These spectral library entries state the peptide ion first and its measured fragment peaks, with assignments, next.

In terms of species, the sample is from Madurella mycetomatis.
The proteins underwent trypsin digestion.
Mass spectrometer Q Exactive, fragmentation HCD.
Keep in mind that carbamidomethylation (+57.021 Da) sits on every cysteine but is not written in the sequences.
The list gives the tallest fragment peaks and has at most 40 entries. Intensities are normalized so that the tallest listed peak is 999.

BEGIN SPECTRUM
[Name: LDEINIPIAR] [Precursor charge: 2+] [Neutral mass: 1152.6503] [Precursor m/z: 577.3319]
147.112/139
159.092/78
166.053/123
169.133/125
175.119/346 <y1>
183.113/195
183.149/195 <IP-CO internal>
187.108/168
197.128/422
199.180/110
201.123/334 <a2>
211.143/133 <IP internal>
215.139/314 <EI-CO internal>
217.081/90 <DE-CO internal>
225.122/119 <EI-H2O internal>
228.134/168 <IN internal>
229.117/605 <b2>
240.098/135
242.149/72
243.133/108 <EI internal>
244.165/99
245.077/250 <DE internal>
277.118/88
279.137/78
282.181/125 <PIA internal>
310.175/216
339.166/100
355.069/76
356.146/73
358.161/269 <b3>
439.266/292 <y4-NH3>
456.292/999 <y4>
517.260/103
569.376/275 <y5>
666.393/80 <y6-NH3>
683.421/777 <y6>
796.505/334 <y7>
907.531/77 <y8-H2O>
925.545/276 <y8>
1040.575/252 <y9>
END SPECTRUM
P(correct): 0.99

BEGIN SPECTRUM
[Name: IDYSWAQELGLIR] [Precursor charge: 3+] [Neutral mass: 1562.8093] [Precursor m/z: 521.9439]
156.113/64
159.092/319 <imm(W)>
167.056/125
168.080/64
171.113/72 <LG internal>
175.119/389 <y1>
183.112/77
201.124/82 <a2>
225.123/61
229.119/125 <b2>
240.099/73
241.081/83
246.123/102 <SW-CO internal>
251.102/186 <YS internal>
271.176/239 <y2-NH3>
274.119/147 <SW internal>
279.100/78 <DY internal>
284.198/74 <LGL internal>
288.202/123 <y2>
299.062/219
300.060/274
301.059/460
345.160/60
345.978/71
348.121/125
401.290/73 <y3>
411.188/74
417.034/127
441.284/106 <y4-NH3>
458.308/999 <y4>
513.669/60
571.391/361 <y5>
682.423/60 <y6-H2O>
700.434/338 <y6>
811.465/137 <y7-NH3>
828.496/203 <y7>
899.533/102 <y8>
928.574/81
1068.060/72
1076.707/87
END SPECTRUM
P(correct): 0.99

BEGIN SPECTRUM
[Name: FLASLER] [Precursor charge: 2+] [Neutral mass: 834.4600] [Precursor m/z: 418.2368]
147.113/68
149.023/81
157.097/24
157.109/28 <y1-H2O>
157.134/59 <LA-CO internal>
158.092/78 <y1-NH3>
159.092/41
170.060/31
172.072/24
173.129/64
175.119/505 <y1>
181.291/21
185.130/29 <LA internal>
187.107/24
191.667/22
205.705/27
215.139/45 <LE-CO internal>
216.895/22
217.137/22
226.119/43
233.164/440 <a2>
237.135/29
243.134/65 <LE internal>
244.166/75
249.160/34
254.150/102
261.160/78 <b2>
269.124/103
287.135/108 <y2-NH3>
304.161/54 <y2>
400.218/47 <y3-NH3>
442.206/35
470.887/28
487.256/31 <y4-NH3>
504.277/265 <y4>
557.303/64 <y5-H2O>
558.296/57
575.315/999 <y5>
688.403/187 <y6>
828.973/33
END SPECTRUM
P(correct): 0.99

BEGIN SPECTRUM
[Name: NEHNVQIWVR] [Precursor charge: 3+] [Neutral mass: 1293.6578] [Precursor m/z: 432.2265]
141.102/49
143.118/50
147.113/43
158.092/74 <y1-NH3>
159.091/95 <imm(W)>
159.113/80
169.134/68
175.119/332 <y1>
183.113/54
197.128/71
201.123/556
225.098/85
229.118/166
233.093/41
249.098/54
251.102/324
253.092/151
271.176/54
272.172/92
274.187/56 <y2>
288.203/59
340.126/78
363.142/46 <b3-H2O>
376.191/52
381.151/61 <b3>
387.272/53
392.691/50
418.207/46 <b7++>
435.234/46
437.178/59
458.308/187
460.267/181 <y3>
495.194/94 <b4>
515.262/80
532.288/999
569.346/120
573.351/79 <y4>
586.368/200
604.327/45
684.379/43 <y5-NH3>
END SPECTRUM
P(correct): 0.99

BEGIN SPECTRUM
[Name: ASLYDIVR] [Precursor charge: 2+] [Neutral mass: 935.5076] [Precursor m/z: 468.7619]
147.112/160
155.081/83
158.092/87 <y1-NH3>
159.077/83 <b2>
159.091/167
161.074/132
162.021/114
169.133/116
173.114/72
173.128/999 <SL-CO internal>
175.119/480 <y1>
179.048/367
187.107/141
189.069/110
197.128/75
201.123/229 <SL internal>
215.138/71
228.135/104
229.118/81 <DI internal>
246.181/131
249.159/132
254.149/167 <b3-H2O>
257.161/168 <y2-NH3>
263.103/151
267.148/140
274.187/75 <y2>
279.097/118 <YD internal>
280.096/217
327.203/70
343.162/95
387.272/546 <y3>
392.180/143 <LYD internal>
473.309/112
502.299/499 <y4>
665.361/822 <y5>
733.383/77
735.400/98
778.444/239 <y6>
821.395/112
865.479/92 <y7>
END SPECTRUM
P(correct): 0.99